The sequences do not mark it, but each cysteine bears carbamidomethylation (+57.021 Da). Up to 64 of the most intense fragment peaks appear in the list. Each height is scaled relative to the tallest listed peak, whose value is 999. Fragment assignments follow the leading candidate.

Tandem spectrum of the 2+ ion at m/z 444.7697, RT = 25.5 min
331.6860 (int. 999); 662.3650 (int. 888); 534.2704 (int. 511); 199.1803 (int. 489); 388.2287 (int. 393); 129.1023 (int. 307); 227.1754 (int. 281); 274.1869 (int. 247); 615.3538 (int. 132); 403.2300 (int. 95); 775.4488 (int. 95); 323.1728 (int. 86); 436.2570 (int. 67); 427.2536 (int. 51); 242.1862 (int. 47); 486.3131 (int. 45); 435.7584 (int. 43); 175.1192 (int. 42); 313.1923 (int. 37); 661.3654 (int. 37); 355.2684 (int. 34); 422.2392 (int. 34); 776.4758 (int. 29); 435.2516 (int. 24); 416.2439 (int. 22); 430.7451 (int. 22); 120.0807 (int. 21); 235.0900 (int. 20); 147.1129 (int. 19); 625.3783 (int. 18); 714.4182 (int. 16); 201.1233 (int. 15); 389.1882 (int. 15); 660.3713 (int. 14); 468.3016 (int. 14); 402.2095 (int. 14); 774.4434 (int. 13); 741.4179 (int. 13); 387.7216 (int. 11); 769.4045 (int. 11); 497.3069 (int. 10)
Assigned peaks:
175.1192,y1
199.1803,a2
227.1754,b2
242.1862,int. LK
274.1869,y2
323.1728,y5-NH3^2+
331.6860,y5^2+
355.2684,b3
388.2287,y6^2+
389.1882,int. KME
403.2300,y3
436.2570,prec-NH3^2+
468.3016,b4-H2O
486.3131,b4
534.2704,y4
615.3538,b5
662.3650,y5
714.4182,b6
775.4488,y6
Match: LLKMEVR
Reliability: 99%
Modified residues: none; Elemental formula: C39H73N11O10S; Residues whose order the peaks leave open: none

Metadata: The sample: run type: standard. Fragmentation was carried out by HCD. The peptides are synthetic standards.